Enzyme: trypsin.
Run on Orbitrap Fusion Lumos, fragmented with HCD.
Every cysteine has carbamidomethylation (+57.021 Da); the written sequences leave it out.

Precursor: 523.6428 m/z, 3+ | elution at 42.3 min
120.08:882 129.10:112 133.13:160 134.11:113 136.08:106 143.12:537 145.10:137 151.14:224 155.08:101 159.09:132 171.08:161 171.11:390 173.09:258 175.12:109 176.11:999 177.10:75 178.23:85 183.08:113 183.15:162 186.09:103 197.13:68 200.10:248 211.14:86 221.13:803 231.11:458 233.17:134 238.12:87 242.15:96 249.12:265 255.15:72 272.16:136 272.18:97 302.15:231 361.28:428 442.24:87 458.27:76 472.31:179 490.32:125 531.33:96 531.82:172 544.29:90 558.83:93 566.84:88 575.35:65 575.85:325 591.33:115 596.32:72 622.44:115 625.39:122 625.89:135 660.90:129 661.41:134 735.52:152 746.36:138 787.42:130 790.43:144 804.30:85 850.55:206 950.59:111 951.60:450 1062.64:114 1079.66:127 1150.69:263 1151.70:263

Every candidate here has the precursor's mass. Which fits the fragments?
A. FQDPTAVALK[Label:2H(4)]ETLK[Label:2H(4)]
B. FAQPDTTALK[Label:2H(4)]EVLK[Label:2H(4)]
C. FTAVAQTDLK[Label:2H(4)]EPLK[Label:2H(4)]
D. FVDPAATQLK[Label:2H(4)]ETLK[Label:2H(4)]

FTAVAQTDLK[Label:2H(4)]EPLK[Label:2H(4)] (C).

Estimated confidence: 99%
Fragment matches: 120.08 imm. F, 133.13 y1-H2O, 134.11 y1-NH3, 143.12 internal-AV-CO, 145.10 internal-TA-CO, 151.14 y1, 155.08 internal-TA-H2O, 171.11 internal-AV, 173.09 internal-TA, 183.15 internal-PL-CO, 200.10 internal-AQ, 211.14 internal-PL, 221.13 a2, 231.11 b2-H2O, 242.15 internal-AVA, 249.12 b2, 272.16 internal-TAV, 302.15 b3-H2O, 361.28 y3, 472.31 y4-H2O, 490.32 y4, 531.33 y9-H2O²⁺, 531.82 y9-NH3²⁺, 566.84 y10-H2O²⁺, 575.85 y10²⁺, 596.32 b11-NH3²⁺, 622.44 y5, 625.39 y11²⁺, 625.89 y11²⁺ isotope, 660.90 y12²⁺, 661.41 y12²⁺ isotope, 735.52 y6, 850.55 y7, 951.60 y8, 1062.64 y9-NH3, 1079.66 y9, 1150.69 y10, 1151.70 y10 isotope